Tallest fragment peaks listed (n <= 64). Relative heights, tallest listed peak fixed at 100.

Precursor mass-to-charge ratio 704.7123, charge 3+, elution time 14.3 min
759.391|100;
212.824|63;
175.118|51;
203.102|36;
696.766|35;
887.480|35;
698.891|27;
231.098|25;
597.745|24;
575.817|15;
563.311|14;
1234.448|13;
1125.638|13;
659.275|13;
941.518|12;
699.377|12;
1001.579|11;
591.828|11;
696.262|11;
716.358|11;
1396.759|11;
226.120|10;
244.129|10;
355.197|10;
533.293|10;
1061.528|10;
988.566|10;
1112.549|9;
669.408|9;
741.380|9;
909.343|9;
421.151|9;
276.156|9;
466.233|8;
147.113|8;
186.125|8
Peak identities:
147.113: y1 +K
276.156: y2 +E
203.102: y3++ +E
533.293: y4 +K
759.391: y6 +PE
887.480: y7 +K
1396.759: y12
698.891: y12++
941.518: y16++
231.098: b2 +TE
716.358: b6
1112.549: b10
741.380: y6-H2O
244.129: internal DK
355.197: internal KPE
Candidates:
1. TEDKNKPAEVIKPEKEEK	99%
Elemental formula: C91H154N24O33; Monoisotopic mass: 2111.1110 Da; Precursor mass error: +1.9 ppm; Intensity explained: 47%; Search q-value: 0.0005; Source protein: Hyaluronan/mRNA-binding protein domain-containing protein (DPMN_092745, A0A9D4R0C1); Location: 60-77; Residues whose order the peaks leave open: T1-E2, D3-K6, P7-V10, P13-E14

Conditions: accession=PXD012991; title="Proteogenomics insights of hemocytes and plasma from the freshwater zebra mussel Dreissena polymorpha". The sample comes from Dreissena polymorpha. Proteolysis was carried out with trypsin. Instrument used: Q Exactive.